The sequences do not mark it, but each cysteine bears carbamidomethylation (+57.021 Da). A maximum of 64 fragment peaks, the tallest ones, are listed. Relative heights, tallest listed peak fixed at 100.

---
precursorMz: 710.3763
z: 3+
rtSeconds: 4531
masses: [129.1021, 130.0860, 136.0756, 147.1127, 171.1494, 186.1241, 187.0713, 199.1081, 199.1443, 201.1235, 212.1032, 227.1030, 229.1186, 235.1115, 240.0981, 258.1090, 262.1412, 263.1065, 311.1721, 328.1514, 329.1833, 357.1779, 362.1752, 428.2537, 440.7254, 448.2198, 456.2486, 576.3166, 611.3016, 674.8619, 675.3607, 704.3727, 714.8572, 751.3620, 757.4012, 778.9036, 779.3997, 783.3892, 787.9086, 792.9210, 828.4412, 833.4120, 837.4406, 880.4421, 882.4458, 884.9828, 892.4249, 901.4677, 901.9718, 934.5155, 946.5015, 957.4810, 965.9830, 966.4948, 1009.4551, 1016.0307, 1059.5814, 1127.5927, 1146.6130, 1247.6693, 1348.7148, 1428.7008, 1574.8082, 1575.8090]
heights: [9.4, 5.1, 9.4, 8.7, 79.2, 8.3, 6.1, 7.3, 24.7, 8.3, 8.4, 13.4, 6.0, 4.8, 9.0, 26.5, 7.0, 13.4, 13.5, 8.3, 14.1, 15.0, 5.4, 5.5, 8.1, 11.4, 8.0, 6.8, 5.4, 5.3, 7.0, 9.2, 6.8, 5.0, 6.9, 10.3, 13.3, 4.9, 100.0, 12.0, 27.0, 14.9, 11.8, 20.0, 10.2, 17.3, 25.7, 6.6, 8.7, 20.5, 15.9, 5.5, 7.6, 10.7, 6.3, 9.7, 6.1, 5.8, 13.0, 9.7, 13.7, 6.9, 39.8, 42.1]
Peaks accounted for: 787.9086 (y13++), 171.1494 (a2), 1575.8090 (y13 isotope), 1574.8082 (y13), 828.4412 (y14-H2O++), 258.1090 (EQ internal), 199.1443 (b2), 946.5015 (y7), 357.1779 (VEGA internal), 833.4120 (y6), 1348.7148 (y11), 227.1030 (PE internal), 779.3997 (y13-NH3++), 1146.6130 (y9), 837.4406 (y14++), 448.2198 (y3), 778.9036 (y13-H2O++), 882.4458 (b9), 1247.6693 (y10), 129.1021 (y1-H2O), 704.3727 (y5), 240.0981 (EQ-H2O internal), 147.1127 (y1), 901.9718 (y16++ isotope), 328.1514 (PET internal), 201.1235 (SL internal), 456.2486 (b5), 965.9830 (y17++), 199.1081 (PE-CO internal), 262.1412 (y2), 675.3607 (y11++ isotope), 576.3166 (y4), 901.4677 (y16++), 1059.5814 (y8), 187.0713 (EG internal), 229.1186 (VE internal), 428.2537 (a5), 957.4810 (y17-NH3++), 674.8619 (y11++), 130.0860 (y1-NH3)
Rank 1: VVEGAVPETTSLLEQKWDK (prob. 99%)
PTMs: none; Molecular formula: C95H153N23O32; Monoisotopic mass: 2128.1052 Da; Precursor mass error: +0.9 ppm; Matched intensity: 72%; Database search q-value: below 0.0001; Taxon: Pisum sativum; Observed mass: 2128.107 Da; Order taken from the database: G4-A5, P7-E8

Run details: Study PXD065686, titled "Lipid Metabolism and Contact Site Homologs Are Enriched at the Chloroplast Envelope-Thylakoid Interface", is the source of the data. Organism: Lathyrus oleraceus. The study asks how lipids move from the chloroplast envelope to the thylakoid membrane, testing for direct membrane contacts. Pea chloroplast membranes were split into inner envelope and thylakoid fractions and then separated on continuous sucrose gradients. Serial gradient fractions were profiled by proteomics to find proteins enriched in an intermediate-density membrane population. Conditions of this sample: material: chloroplast membrane fraction; extract: sucrose gradient membrane fraction, in-gel tryptic digest. Proteins were digested with trypsin. These spectra were measured on Orbitrap Eclipse.